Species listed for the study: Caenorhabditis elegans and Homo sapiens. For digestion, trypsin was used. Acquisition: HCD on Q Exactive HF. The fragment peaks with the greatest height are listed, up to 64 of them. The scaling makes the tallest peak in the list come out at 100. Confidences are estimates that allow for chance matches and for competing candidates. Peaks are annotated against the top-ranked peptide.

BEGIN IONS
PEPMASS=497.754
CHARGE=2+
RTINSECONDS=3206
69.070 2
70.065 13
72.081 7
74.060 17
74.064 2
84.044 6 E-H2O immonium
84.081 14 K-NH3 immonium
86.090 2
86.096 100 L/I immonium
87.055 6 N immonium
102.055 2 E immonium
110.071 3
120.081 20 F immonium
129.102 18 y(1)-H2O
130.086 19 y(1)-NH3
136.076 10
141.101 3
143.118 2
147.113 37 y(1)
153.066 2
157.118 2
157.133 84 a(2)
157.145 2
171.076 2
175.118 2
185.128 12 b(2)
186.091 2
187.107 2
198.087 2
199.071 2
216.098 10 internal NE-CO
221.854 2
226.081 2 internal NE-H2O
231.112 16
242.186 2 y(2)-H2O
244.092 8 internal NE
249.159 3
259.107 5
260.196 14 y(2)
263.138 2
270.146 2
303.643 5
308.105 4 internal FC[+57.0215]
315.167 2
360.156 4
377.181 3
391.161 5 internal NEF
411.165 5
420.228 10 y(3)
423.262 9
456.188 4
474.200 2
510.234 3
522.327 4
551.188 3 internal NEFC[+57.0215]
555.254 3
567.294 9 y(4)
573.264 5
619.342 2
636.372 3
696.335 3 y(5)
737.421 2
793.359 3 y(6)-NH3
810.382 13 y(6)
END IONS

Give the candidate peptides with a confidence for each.
1. AINEFC[+57.0215]LK, almost certain, 99%

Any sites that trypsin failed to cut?
Missed cleavages: none.

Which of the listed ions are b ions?
b2.

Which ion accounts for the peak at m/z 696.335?
The ion y(5) gives the peak at m/z 696.335; it corresponds to the last 5 residues (EFCLK), charge 1+.

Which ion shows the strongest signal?
That's L/I immonium at m/z 86.096, in other words the immonium ion of leucine or isoleucine.